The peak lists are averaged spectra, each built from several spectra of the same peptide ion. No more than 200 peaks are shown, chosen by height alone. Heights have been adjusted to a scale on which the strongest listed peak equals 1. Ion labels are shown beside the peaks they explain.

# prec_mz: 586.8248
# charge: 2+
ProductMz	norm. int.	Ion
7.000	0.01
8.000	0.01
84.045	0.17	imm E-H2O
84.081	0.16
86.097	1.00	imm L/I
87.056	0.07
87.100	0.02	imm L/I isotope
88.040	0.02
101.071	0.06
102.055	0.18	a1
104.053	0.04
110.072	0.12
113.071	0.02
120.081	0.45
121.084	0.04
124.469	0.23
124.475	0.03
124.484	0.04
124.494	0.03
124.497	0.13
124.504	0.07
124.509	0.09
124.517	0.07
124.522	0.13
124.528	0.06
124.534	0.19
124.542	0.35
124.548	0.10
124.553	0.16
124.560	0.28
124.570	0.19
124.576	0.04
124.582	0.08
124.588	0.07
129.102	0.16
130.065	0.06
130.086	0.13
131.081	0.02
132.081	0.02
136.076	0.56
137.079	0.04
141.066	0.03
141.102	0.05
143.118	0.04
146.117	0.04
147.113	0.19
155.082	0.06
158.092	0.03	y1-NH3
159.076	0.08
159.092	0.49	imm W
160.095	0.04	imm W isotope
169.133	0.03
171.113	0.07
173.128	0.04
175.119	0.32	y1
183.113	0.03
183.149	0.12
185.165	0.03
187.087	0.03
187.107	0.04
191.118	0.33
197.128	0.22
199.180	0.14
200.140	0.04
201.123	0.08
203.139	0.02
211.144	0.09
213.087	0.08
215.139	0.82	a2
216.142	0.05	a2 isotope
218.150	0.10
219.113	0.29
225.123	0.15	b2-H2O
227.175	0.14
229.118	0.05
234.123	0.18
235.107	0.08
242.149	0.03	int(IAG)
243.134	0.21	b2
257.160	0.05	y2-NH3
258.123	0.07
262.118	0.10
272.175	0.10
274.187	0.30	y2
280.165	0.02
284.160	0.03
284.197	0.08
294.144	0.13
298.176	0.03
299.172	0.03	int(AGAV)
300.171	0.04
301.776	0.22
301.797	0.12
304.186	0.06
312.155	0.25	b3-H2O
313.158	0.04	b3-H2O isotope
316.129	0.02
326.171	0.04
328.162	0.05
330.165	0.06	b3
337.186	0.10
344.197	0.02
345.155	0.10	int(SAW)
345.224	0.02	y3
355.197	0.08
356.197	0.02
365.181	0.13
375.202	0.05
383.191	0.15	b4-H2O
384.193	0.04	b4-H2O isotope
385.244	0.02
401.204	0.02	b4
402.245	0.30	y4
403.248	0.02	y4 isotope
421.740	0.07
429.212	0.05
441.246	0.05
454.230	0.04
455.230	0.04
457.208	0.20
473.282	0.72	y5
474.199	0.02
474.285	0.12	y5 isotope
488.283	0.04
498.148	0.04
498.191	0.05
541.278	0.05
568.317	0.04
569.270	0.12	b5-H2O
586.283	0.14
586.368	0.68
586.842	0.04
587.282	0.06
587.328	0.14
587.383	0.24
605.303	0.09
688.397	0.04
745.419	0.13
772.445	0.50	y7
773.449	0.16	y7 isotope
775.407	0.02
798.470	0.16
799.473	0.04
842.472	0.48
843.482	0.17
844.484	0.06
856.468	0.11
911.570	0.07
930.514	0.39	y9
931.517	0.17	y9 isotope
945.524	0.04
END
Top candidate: ELSAWIAGAVR
Conf.: near certain
Alternative assignments: none found
Modifications: none
Elemental formula: C53H85N15O15
Intensity explained: 37%
Residues the ladder does not order: E1-L2, W5-I6

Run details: The origin of the sample is Escherichia coli. Fragment ions were generated by HCD.